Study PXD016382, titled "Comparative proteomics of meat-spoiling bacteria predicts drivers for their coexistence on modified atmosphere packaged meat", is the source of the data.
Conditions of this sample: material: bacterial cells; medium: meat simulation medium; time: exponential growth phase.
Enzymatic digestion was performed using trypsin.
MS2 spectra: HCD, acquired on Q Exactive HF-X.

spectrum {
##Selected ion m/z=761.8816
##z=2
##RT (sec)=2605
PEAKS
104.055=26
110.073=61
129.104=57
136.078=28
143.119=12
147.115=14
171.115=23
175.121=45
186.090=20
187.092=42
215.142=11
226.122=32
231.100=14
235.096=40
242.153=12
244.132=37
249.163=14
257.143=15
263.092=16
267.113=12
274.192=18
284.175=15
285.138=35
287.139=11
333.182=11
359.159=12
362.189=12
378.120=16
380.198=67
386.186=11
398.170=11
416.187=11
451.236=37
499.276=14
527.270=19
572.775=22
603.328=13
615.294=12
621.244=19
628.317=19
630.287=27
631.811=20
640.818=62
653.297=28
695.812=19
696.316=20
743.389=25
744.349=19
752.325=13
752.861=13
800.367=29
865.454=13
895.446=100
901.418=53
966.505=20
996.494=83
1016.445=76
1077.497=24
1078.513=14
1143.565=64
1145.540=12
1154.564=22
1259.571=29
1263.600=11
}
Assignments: imm M = 104.055, imm H = 110.073, imm Y = 136.078, y1 = 175.121, a2 = 215.142, y2-17 = 287.139, b3-18 = 362.189, b3 = 380.198, HFT internal = 386.186, a4 = 499.276, b4 = 527.270, b5 = 628.317, y10-18^2 = 631.811, y10^2 = 640.818, y7 = 895.446, y8 = 996.494, y9 = 1143.565, y10-17 = 1263.600
Shortlist:
1) LEHFTPTYMVER, 0.90
Modifications: none | Molecular formula: C69H103N17O20S | Calculated monoisotopic mass: 1521.7286 Da | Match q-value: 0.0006 | Stretches of unproven order: L1-E2, P6-E11
Likely also present: MMDKDTFSDFER/2 at m/z 761.33, with b2 = 263.092, b3 = 378.120, y3 = 451.236, b5 = 621.244, y5 = 653.297, y6 = 800.367, y7 = 901.418, y8 = 1016.445, y10 = 1259.571